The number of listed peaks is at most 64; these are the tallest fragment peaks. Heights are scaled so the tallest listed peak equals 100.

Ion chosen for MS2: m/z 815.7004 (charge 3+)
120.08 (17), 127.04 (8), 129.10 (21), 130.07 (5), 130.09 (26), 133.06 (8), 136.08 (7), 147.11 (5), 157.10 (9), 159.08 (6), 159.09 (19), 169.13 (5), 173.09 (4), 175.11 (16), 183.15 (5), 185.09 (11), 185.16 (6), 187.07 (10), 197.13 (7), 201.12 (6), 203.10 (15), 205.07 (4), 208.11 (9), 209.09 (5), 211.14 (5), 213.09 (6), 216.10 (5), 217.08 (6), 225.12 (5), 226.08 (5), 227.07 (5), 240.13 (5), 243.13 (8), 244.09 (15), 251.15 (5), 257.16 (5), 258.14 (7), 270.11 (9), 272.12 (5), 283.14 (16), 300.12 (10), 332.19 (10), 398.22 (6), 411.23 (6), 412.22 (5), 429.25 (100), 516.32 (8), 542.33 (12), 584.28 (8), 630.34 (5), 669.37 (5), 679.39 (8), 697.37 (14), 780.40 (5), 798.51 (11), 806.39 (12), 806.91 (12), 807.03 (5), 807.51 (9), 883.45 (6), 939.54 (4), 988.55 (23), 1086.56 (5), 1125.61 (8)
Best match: TTDQENNSDEWGEFLHIPGQK (prob. 90%)
Mods: none | Elemental formula: C105H153N29O39 | Theoretical neutral mass: 2444.0880 Da | Precursor error: -3.5 ppm | Explained intensity: 60% | Backbone bonds with an ion: 8 of 20
Ions assigned:
147.11 → y1
332.19 → y3
429.25 → y4
542.33 → y5
679.39 → y6
939.54 → y8
1125.61 → y10
203.10 → b2
129.10 → y1-H2O
130.09 → y1-NH3
257.16 → y2-H2O
258.14 → y2-NH3
411.23 → y4-H2O
412.22 → y4-NH3
185.09 → b2-H2O
300.12 → b3-H2O
175.11 → a2
159.08 → int. GE-CO
183.15 → int. IP-CO
187.07 → int. GE
211.14 → int. IP
216.10 → int. DQ-CO
217.08 → int. TD
244.09 → int. DQ
251.15 → int. LH
283.14 → int. PGQ
398.22 → int. FLH
120.08 → Imm-F
159.09 → Imm-W

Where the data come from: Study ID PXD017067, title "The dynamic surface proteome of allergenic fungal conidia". Sample conditions: organism: Alternaria alternata; material: resting conidia. Digested with trypsin. Acquisition was done on Q Exactive.